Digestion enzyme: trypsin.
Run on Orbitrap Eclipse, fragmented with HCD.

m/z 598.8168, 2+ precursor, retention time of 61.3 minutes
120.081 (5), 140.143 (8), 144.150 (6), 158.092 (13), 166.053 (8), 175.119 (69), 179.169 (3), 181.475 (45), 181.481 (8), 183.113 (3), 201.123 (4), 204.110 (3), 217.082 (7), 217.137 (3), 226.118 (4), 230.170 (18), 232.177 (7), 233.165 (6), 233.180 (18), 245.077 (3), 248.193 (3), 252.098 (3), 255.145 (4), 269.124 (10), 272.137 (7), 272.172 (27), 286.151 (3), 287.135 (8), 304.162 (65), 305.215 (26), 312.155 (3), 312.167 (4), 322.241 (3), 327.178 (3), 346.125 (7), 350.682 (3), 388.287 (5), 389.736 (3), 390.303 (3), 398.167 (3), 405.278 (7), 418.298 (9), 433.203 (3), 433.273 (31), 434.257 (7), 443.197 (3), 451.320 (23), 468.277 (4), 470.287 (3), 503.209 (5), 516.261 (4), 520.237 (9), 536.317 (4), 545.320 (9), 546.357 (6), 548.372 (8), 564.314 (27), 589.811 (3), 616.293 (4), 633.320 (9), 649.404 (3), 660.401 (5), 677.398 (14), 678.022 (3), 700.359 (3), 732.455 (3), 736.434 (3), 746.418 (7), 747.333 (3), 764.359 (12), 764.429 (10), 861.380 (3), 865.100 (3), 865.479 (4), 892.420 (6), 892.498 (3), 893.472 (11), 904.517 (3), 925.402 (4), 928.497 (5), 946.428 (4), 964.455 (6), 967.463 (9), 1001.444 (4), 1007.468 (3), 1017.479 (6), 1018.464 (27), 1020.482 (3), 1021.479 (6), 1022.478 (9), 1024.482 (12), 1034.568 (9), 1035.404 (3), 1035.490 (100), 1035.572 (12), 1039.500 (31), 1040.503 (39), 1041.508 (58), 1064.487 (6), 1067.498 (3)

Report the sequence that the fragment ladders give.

The uncharged mass of the precursor at m/z 598.8168 (2+) is 1195.619 Da.

y series, C-terminal end first, starting from the mass of water plus a proton (19.018):
y1 175.119: +156.101 = R
y2 304.162: +129.043 = E
y3 433.203: +129.041 = E
y4 520.237: +87.034 = S
y5 633.320: +113.083 = L/I
y6 764.359: +131.039 = M
Difference between MH+ and the last y ion: 432.27 = Q with the terminal +304.21

The b series goes from the N-terminus, and its starting value is a proton (1.007):
b1 433.273: +432.266 = Q with the terminal +304.21
b2 564.314: +131.041 = M
b3 677.398: +113.084 = L/I
b4 764.429: +87.031 = S
b5 893.472: +129.043 = E
Delta (MH+ - H2O - last b): 285.14 = a gap that may be E + R, or V + W (this step gives no order)

For the matched peptide, (tmtpro)-QMLSEER, the calculated mass is 1195.619 Da. Note that the steps do not separate L from I.

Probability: 99%
What each peak is: {"y1": 175.119, "y2": 304.162, "y3": 433.203, "y4": 520.237, "y5": 633.320, "y6": 764.359, "b1": 433.273, "b2": 564.314, "b3": 677.398, "b4": 764.429, "b5": 893.472, "y1-NH3": 158.092, "y2-H2O": 286.151, "y2-NH3": 287.135, "y4-NH3": 503.209, "y5-NH3": 616.293, "y6-NH3": 747.333, "b4-H2O": 746.418, "a1": 405.278, "a2": 536.317, "a3": 649.404, "a4": 736.434, "a5": 865.479, "precursor-H2O^2": 589.811, "internal-SEE": 346.125, "intact tag": 305.215}